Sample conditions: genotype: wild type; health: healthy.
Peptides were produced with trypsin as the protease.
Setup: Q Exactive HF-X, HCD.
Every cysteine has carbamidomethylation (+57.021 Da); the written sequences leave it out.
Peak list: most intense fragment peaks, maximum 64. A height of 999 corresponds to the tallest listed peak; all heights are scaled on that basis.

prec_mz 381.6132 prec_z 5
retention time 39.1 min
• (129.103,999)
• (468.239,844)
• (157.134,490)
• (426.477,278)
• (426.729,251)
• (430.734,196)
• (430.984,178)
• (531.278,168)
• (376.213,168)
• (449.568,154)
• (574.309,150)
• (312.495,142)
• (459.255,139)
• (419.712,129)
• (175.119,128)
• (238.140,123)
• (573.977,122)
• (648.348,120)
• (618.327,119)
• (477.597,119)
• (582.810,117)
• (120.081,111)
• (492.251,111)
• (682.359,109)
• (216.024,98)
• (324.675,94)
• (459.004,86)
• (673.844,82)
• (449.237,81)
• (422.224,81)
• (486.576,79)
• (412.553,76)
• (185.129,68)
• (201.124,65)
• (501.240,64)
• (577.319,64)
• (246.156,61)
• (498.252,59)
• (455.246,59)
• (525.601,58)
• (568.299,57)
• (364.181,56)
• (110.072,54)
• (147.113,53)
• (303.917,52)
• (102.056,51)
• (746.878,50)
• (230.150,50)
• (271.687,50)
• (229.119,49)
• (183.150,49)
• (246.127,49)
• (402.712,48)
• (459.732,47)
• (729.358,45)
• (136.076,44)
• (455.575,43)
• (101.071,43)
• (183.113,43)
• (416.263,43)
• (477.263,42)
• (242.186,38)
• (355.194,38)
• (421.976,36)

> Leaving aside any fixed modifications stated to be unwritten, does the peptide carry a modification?
No, nothing to report.

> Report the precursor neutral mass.
It comes to 1903.030 Da, via (m/z − 1.00728) × 5.

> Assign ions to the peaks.
175.119 → y1
238.140 → y4++
419.712 → y7++
468.239 → y8++
312.495 → y8+++
355.194 → y9+++
582.810 → y10++
618.327 → y11++
412.553 → y11+++
682.359 → y12++
455.246 → y12+++
746.878 → y13++
498.252 → y13+++
531.278 → y14+++
573.977 → y15+++
185.129 → b2
477.263 → b13+++
577.319 → b16+++
673.844 → y12-NH3++
157.134 → a2
201.124 → int. VE-CO
229.119 → int. VE
230.150 → int. TK
242.186 → int. IK
101.071 → immonium Q
102.056 → immonium E
120.081 → immonium F
574.309 → y15+++ M+1

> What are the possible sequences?
AIKVEQATKPSFESGRR, probability 99%

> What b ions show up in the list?
b2, b13 and b16.

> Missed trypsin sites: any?
2 skipped, after K3 and R16.

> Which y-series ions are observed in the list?
y1, y4, y7, y8, y9, y10, y11, y12, y13, y14 and y15.

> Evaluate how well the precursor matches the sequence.
+1.1 ppm, based on a calculated m/z of 381.6128.